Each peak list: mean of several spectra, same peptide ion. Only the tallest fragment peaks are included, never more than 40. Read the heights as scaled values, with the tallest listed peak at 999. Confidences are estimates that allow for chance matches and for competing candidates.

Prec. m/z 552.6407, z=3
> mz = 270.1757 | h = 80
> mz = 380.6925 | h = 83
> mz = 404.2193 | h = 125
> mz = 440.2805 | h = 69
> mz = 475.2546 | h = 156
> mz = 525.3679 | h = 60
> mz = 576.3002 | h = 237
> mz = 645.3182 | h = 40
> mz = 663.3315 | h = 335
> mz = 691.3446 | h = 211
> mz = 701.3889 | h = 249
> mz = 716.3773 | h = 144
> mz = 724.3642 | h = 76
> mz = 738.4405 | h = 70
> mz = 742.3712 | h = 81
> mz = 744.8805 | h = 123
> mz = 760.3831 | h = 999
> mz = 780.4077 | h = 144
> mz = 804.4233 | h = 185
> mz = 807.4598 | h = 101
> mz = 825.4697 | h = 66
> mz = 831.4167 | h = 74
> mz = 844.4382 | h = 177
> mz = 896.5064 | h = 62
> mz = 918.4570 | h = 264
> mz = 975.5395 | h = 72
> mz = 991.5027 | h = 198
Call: VGLIGLGQSAPSTAAASR - 99%
Mods: none
Molecular formula: C70H122N22O24
Theoretical neutral mass: 1654.9002 Da
Backbone bonds with an ion: 9 of 17
Marked peaks:
270.18	b_3
380.69	y_8^2+
404.22	y_4
440.28	b_5
475.25	y_5
576.30	y_6
645.32	y_7-18
663.33	y_7
738.44	b_8
742.37	y_8-18
760.38	y_8
807.46	b_9-18
825.47	b_9
831.42	y_9
896.51	b_10
918.46	y_10
975.54	b_11-18

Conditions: Sample species: Zea mays. Fragmentation by CID.